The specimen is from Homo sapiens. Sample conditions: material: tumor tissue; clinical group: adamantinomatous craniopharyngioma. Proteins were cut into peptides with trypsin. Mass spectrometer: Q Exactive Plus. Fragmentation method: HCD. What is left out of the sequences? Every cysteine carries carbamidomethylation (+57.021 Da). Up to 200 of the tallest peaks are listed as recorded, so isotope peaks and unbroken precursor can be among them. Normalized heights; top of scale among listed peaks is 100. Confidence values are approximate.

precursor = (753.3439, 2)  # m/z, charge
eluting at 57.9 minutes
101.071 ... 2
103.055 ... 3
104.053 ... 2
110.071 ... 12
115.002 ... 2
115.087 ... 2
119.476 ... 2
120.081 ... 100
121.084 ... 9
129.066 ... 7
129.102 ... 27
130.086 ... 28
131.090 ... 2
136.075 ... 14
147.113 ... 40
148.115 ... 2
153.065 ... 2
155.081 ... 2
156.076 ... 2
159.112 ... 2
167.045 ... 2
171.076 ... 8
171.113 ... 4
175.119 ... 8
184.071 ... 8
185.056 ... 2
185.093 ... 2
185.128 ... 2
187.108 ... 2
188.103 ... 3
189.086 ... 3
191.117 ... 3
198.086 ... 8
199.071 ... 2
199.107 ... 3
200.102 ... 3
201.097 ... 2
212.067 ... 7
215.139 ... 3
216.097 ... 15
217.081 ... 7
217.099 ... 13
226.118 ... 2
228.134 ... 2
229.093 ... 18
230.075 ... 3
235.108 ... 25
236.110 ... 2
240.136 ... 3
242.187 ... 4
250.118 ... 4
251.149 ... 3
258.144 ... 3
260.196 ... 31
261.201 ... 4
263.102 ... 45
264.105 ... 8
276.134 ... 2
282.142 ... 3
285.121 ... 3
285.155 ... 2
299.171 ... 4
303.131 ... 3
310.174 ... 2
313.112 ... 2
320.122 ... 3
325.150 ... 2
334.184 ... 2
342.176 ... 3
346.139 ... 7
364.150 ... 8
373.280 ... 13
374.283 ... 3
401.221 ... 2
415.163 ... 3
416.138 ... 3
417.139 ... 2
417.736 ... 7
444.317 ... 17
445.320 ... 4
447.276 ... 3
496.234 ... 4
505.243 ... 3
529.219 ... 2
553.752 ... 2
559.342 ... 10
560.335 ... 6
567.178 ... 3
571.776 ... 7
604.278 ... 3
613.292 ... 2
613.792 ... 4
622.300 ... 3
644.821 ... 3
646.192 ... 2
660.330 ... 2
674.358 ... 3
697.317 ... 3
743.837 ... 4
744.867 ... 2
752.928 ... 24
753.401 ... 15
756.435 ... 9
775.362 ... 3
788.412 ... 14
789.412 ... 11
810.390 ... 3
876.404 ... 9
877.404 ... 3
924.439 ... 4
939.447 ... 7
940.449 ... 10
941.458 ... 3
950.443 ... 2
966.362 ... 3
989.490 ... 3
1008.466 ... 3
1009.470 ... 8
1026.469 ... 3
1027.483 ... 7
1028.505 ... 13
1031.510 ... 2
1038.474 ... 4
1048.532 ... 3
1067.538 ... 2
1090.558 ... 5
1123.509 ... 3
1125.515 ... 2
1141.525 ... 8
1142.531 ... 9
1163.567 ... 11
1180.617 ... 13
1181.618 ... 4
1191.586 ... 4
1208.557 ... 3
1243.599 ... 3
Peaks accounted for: 110.07 imm H; 120.08 imm F; 121.08 imm F isotope; 129.10 y1-H2O; 130.09 y1-NH3; 131.09 y1-NH3 isotope; 147.11 y1; 148.12 y1 isotope; 185.13 internal-AL; 188.10 internal-TN-CO; 189.09 internal-DT-CO; 198.09 internal-TN-H2O; 199.07 internal-DT-H2O; 216.10 internal-TN; 217.08 internal-DT; 230.08 internal-ND; 235.11 a2; 236.11 a2 isotope; 242.19 y2-H2O; 260.20 y2; 261.20 y2 isotope; 263.10 b2; 264.11 b2 isotope; 285.12 internal-TNS-H2O; 303.13 internal-TNS; 346.14 b3-H2O; 364.15 b3; 373.28 y3; 374.28 y3 isotope; 416.14 internal-NDDA; 444.32 y4; 445.32 y4 isotope; 559.34 y5; 571.78 y10++; 613.29 y11-H2O++; 613.79 y11-NH3++; 622.30 y11++; 788.41 y7; 789.41 y7 isotope; 924.44 y8-NH3; 1028.51 y9; 1125.52 y10-NH3; 1142.53 y10; 1243.60 y11
Peptide call: FDTNSH[Oxidation]NDDALLK (0.75)